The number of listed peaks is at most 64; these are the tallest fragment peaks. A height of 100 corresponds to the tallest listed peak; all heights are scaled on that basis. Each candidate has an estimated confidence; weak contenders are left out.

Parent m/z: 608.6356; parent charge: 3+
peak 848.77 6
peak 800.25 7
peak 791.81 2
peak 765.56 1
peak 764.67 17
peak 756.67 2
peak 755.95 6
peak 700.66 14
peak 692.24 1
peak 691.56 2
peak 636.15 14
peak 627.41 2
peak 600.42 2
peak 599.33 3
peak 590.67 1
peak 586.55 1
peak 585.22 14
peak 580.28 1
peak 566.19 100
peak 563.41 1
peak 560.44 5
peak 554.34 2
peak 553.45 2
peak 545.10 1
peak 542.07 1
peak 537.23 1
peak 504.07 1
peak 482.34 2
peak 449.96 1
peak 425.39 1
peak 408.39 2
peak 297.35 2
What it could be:
1) AGPAQEGWEMTLAHLGR, probability 99%
Calculated monoisotopic mass: 1822.8785 Da
Precursor mass error: +3.6 ppm
Cleavages seen: 7 of 16
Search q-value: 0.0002
Protein: Carboxymethylenebutenolidase (BAE27_15515, Q0PL53)
Position in protein: 220-236
Residues whose order the peaks leave open: G7-A13, H14-R17
Annotated peaks:
y4	482.34
y11²⁺	636.15
y12²⁺	700.66
y13²⁺	764.67
y14²⁺	800.25
y15²⁺	848.77
y15³⁺	566.19
y16³⁺	585.22
b4	297.35
b6	554.34

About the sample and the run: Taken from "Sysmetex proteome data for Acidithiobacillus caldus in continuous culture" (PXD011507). This sample is of Acidithiobacillus caldus origin. Acetone-precipitated proteins dissolved in urea/thiourea, reduced with DTT, alkylated with iodoacetamide, digested with LysC then trypsin, desalted on STAGE tips; nano-LC with a 180 min gradient, Orbitrap MS/MS, positive mode, data-dependent acquisition. Sample details: strain: DSM 8584; genome: GCF_000175575.2; setting: axenic continuous culture, 38 °C; medium: Mackintosh basal salt medium with 5 mM potassium tetrathionate, pH 2.0. The protease used was trypsin. The instrument in this experiment was LTQ Orbitrap Elite; ions were fragmented by CID. Fragment m/z values are accurate only to about 0.5.